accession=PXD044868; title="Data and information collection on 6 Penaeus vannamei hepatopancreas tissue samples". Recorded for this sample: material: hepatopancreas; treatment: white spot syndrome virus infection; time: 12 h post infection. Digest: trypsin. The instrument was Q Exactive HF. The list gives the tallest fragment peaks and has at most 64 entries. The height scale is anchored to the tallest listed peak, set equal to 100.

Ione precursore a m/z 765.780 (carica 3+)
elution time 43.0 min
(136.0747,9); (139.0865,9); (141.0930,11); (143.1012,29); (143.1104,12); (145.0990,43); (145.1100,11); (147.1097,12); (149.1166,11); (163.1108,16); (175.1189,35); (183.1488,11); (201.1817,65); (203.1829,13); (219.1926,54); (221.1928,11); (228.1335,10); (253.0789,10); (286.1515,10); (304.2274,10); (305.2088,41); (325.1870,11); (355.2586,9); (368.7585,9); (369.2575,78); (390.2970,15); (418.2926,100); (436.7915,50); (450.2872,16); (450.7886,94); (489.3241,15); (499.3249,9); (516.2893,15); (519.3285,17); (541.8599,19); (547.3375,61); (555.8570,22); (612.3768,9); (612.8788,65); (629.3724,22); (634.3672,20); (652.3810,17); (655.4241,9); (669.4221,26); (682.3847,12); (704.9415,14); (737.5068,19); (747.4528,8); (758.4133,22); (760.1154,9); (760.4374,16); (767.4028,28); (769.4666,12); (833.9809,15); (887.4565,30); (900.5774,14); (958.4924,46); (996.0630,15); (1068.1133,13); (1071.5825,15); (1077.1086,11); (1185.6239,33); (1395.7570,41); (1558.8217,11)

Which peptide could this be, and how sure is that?
[+304.2054]-K[+304.2054]YPINLAEEINVQR
Est. probability: 99%
Not ruled out: -

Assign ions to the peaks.
450.7886: b2 2+; 369.2575: b1 2+; 612.8788: b5 2+; 547.3375: b4-NH3 2+; 958.4924: y8; 1395.7570: y12; 175.1189: y1; 1185.6239: y10; 887.4565: y7; 669.4221: b6 2+; 629.3724: y5; 758.4133: y6; 555.8570: b4 2+; 737.5068: b1; 516.2893: y4; 833.9809: b9 2+; 1071.5825: y9; 900.5774: b2; 704.9415: b7 2+; 769.4666: b8 2+; 325.1870: internal PIN; 1558.8217: y13; 228.1335: internal IN; 286.1515: y2-NH3; 136.0747: Y immonium; 760.1154: precursor-NH3 3+; 499.3249: b3 2+

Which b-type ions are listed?
b1, b2, b3, b4, b5, b6, b7, b8 and b9.